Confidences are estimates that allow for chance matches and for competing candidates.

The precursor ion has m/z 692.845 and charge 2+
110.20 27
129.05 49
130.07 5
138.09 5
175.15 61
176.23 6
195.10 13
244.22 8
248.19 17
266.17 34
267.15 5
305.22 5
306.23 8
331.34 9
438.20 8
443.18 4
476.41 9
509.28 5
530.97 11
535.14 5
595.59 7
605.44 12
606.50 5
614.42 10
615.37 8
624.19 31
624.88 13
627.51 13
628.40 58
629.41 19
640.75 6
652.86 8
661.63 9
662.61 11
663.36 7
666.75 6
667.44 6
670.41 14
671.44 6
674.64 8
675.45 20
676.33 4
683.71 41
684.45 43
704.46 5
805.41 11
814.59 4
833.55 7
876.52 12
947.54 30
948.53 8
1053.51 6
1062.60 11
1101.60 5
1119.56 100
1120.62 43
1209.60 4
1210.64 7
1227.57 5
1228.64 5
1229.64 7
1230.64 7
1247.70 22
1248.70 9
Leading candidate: HKGDAATVESVDR (0.99)
Modifications: none; Theoretical neutral mass: 1383.6743 Da; Explained intensity: 52%; Bonds covered: 10 of 12; Organism: Escherichia coli; Precursor neutral mass: 1383.675 Da
Assignments:
110.20 27 unassigned
129.05 49 unassigned
130.07 5 unassigned
138.09 5 unassigned
175.15 61 y(1)+
176.23 6 unassigned
195.10 13 unassigned
244.22 8 unassigned
248.19 17 b(2)-H2O+
266.17 34 b(2)+
267.15 5 unassigned
305.22 5 b(3)-H2O+
306.23 8 b(3)-NH3+
331.34 9 unassigned
438.20 8 b(4)+
443.18 4 unassigned
476.41 9 y(4)+
509.28 5 b(5)+
530.97 11 unassigned
535.14 5 unassigned
595.59 7 unassigned
605.44 12 y(5)+
606.50 5 y(5)+ 13C
614.42 10 unassigned
615.37 8 unassigned
624.19 31 y(12)++
624.88 13 unassigned
627.51 13 unassigned
628.40 58 unassigned
629.41 19 unassigned
640.75 6 unassigned
652.86 8 unassigned
661.63 9 unassigned
662.61 11 unassigned
663.36 7 unassigned
666.75 6 unassigned
667.44 6 unassigned
670.41 14 unassigned
671.44 6 unassigned
674.64 8 unassigned
675.45 20 unassigned
676.33 4 unassigned
683.71 41 p-H2O++
684.45 43 unassigned
704.46 5 y(6)+
805.41 11 y(7)+
814.59 4 unassigned
833.55 7 unassigned
876.52 12 y(8)+
947.54 30 y(9)+
948.53 8 y(9)+ 13C
1053.51 6 unassigned
1062.60 11 y(10)+
1101.60 5 y(11)-H2O+
1119.56 100 y(11)+
1120.62 43 y(11)+ 13C
1209.60 4 unassigned
1210.64 7 b(12)+
1227.57 5 unassigned
1228.64 5 unassigned
1229.64 7 y(12)-H2O+
1230.64 7 unassigned
1247.70 22 y(12)+
1248.70 9 y(12)+ 13C

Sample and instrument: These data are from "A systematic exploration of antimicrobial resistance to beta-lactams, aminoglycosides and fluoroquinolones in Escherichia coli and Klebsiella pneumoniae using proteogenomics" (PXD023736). Sample organism: Escherichia coli. Experimental condition: material: cell pellet; medium: Mueller-Hinton II broth; time: overnight culture. The sample was digested using trypsin. The measurements used Orbitrap Fusion Lumos as the mass spectrometer and HCD for fragmentation. Fragments were measured at unit resolution, so match them within 0.5 m/z.